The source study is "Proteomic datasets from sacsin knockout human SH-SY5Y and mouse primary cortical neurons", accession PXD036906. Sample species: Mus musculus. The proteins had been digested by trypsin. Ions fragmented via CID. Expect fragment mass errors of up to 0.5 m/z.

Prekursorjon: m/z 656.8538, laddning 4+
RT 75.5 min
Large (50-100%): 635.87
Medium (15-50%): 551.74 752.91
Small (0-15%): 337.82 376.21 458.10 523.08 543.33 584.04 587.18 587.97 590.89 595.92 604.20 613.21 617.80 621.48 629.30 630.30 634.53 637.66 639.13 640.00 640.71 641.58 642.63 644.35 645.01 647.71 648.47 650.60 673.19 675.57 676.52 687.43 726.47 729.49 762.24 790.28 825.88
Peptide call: [TMT6plex]-STLSATSAFAIATAGANEGPSNK[TMT6plex]
Est. probability: 0.90
Modified residues: a TMT 6/10/11-plex tag on the N-terminus and a TMT 6/10/11-plex tag on K23; Chemical formula: C107[13C]8H188N28[15N]2O39; Error: +0.1 ppm; Share of listed intensity explained: 21%; Cleavages seen: 4 of 22; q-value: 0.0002; Protein match: Ras-specific guanine nucleotide-releasing factor 1 (Rasgrf1, P27671); Protein positions: 887-909; Neutral mass: 2623.386 Da
What each peak is: 551.74 -> y9(2+); 752.91 -> b14-H2O(2+); 637.66 -> y11(2+); 726.47 -> b13(2+); 376.21 -> y1